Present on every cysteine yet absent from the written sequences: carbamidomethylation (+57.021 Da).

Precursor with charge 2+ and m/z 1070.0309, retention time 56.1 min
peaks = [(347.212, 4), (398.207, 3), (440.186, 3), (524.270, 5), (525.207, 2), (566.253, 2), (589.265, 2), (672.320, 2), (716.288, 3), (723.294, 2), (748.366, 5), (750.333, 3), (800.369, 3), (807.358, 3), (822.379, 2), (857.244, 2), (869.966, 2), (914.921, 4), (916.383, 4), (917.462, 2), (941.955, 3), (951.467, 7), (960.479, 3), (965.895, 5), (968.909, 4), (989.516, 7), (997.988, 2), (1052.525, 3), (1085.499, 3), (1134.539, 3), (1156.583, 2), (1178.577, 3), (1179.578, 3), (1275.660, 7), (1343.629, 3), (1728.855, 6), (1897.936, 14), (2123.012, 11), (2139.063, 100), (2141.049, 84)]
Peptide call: LQYN[+0.9840]SGSISSLAVNQTEAQK
Confidence in the match: 50%
Other candidates: n/a
Fragment annotation: 589.265 b5-H2O, 917.462 y8, 1134.539 b11-NH3, 1275.660 y12, 1897.936 y18, 2139.063 prec

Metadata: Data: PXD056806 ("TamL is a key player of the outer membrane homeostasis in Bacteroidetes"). Species sampled: Flavobacterium johnsoniae. The sample: medium: CYE medium. The peptides come from proteins digested with trypsin. Measured on timsTOF Pro.